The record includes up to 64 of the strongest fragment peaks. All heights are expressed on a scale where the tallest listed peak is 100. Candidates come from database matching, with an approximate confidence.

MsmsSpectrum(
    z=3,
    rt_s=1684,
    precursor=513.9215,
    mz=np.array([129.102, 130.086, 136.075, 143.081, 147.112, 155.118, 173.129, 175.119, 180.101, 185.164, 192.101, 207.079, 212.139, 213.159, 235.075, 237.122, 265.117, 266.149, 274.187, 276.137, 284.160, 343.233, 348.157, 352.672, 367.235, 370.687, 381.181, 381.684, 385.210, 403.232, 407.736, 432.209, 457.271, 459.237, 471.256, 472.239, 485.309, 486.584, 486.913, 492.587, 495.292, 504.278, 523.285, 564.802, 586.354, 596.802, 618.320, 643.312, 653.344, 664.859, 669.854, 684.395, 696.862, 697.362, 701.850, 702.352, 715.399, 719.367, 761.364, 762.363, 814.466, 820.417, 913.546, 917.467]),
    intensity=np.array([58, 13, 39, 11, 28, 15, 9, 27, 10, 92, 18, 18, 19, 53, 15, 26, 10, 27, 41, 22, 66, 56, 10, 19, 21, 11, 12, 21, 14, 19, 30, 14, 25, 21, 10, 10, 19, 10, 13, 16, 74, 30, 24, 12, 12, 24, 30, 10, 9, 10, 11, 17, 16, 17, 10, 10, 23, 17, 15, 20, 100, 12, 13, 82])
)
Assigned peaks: 175.119 = y1, 274.187 = y2, 403.232 = y3, 504.278 = y4, 618.320 = y5, 719.367 = y6, 820.417 = y7, 917.467 = y8, 459.237 = y8(2+), 523.285 = y9(2+), 596.802 = y10(2+), 653.344 = y11(2+), 696.862 = y12(2+), 235.075 = b2, 348.157 = b3, 564.802 = y10-64(2+), 664.859 = y12-64(2+), 284.160 = b3-64, 207.079 = a2, 492.587 = precursor-64(3+), 697.362 = y12(2+) 13C
Assignment: M(+15.99)SLM(+15.99)KPTTNTEVR
Certainty: almost certain
Runners-up: none
Modifications: oxidation on M1 and oxidation on M4; Molecular formula: C62H110N18O23S2; Calculated mass: 1538.7433 Da; Precursor error: -0.4 ppm; Bonds covered: 12 of 12; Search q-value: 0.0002; Source protein: Peroxidase (AXG93_2956s1350, A0A176WD29); Position in protein: 312-324; Order taken from the database: none
Probable second peptide in the scan: IVVEKDPVK (2+, m/z 513.81): 147.112 = y1, 213.159 = b2, 343.233 = y3, 586.354 = y5, 684.395 = b6, 715.399 = y6, 814.466 = y7

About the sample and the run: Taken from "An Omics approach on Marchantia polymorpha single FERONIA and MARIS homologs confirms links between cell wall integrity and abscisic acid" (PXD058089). The biological material was derived from Marchantia polymorpha. Sample details: run type: fraction series; material: thallus with rhizoids; pooled conditions: Tak-1, Tak-2, Mpfer-1, Mpmri-1; extract: strong cation exchange fractionation; fraction: SCX fraction 6. The peptides result from digestion with trypsin. These are HCD spectra acquired on Q Exactive Plus.